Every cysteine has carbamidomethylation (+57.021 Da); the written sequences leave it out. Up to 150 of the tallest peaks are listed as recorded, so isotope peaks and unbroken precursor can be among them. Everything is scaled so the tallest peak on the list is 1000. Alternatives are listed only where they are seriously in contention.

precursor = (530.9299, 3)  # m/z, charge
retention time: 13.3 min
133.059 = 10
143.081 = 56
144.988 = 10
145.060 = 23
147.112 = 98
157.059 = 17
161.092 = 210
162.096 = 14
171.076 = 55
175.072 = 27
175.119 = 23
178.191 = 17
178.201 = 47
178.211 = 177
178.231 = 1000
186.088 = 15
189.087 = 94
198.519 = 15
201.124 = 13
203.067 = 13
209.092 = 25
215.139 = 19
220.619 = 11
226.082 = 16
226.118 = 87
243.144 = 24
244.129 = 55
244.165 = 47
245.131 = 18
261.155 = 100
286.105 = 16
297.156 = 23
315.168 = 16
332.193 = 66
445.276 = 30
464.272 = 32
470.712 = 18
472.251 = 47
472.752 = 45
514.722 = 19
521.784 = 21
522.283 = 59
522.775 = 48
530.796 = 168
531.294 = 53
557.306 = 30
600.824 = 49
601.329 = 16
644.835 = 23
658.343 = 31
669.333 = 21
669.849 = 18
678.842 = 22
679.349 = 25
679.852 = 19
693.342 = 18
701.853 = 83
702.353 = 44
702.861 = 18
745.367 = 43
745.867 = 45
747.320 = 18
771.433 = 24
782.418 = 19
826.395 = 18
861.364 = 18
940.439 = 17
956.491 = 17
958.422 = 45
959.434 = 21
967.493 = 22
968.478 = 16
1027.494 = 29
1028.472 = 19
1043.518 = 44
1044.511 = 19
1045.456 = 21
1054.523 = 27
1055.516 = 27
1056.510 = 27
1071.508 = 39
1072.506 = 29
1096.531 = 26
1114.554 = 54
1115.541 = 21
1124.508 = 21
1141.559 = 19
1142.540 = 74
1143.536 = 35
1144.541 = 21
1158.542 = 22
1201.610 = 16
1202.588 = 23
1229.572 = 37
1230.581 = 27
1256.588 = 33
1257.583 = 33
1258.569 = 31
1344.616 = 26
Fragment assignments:
147.11,y1
261.16,y2
332.19,y3
445.28,y4
771.43,y7
464.27,y8²⁺
521.78,y9²⁺
557.31,y10²⁺
600.82,y11²⁺
701.85,y13²⁺
745.37,y14²⁺
189.09,b2
1045.46,b10
243.14,y2-H2O
244.13,y2-NH3
315.17,y3-NH3
693.34,y13-NH3²⁺
171.08,b2-H2O
286.11,b3-H2O
514.72,b10-NH3²⁺
161.09,a2
162.10,a2 M+1
245.13,y2-NH3 M+1
601.33,y11²⁺ M+1
702.35,y13²⁺ M+1
702.86,y13²⁺ M+2
745.87,y14²⁺ M+1
Call: TSS[Formyl]SSADRPQTLANK
P(correct): 55%
Other contenders: TSSS[Formyl]SADRPQTLANK [30%]
The doubt is over which residue is modified.

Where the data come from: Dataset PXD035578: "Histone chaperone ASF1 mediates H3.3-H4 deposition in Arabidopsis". The sample is from Arabidopsis thaliana. Sample conditions: strain: Col-0; method: IP-MS, 140 min gradient, Orbitrap. Digestion: trypsin. The data were collected using HCD fragmentation.